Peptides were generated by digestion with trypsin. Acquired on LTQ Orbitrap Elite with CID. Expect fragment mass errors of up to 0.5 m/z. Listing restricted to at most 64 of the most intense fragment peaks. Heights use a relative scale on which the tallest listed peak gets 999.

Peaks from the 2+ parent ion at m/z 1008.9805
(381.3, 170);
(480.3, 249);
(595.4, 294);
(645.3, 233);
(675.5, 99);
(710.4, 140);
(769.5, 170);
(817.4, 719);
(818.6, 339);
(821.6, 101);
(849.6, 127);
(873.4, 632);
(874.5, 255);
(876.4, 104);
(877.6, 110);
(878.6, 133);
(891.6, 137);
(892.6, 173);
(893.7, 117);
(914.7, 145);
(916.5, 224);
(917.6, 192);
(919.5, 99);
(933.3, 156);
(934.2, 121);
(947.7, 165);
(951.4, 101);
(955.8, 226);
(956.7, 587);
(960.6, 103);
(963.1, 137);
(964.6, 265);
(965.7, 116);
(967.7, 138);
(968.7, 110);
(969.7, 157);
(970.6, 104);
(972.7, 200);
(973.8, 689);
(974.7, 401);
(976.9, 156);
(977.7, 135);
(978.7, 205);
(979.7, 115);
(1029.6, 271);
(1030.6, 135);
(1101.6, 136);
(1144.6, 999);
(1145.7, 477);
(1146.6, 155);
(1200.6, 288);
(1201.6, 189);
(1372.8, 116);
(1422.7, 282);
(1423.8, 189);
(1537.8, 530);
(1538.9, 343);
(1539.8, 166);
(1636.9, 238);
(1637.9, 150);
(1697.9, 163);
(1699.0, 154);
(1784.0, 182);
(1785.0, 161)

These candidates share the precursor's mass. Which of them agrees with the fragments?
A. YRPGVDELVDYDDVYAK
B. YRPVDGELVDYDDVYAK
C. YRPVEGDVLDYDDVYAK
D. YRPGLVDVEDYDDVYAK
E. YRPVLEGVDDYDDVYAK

Choice C (YRPVEGDVLDYDDVYAK). Looking at matched b and y ions, we get 16 for A, 16 for B, 19 for C, 14 for D and 15 for E.

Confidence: high, 99%
Peak annotations: y3 (381.3), y4 (480.3), y5 (595.4), b5 (645.3), y6 (710.4), b13(2+) (769.5), b7 (817.4), y15(2+) (849.6), y7 (873.4), y7 13C (874.5), b8 (916.5), b9 (1029.6), b9 13C (1030.6), y9 (1101.6), b10 (1144.6), b10 13C (1145.7), y10 (1200.6), y10 13C (1201.6), b12 (1422.7), b12 13C (1423.8), b13 (1537.8), b13 13C (1538.9), b14 (1636.9), b14 13C (1637.9), y15 (1697.9), y15 13C (1699.0)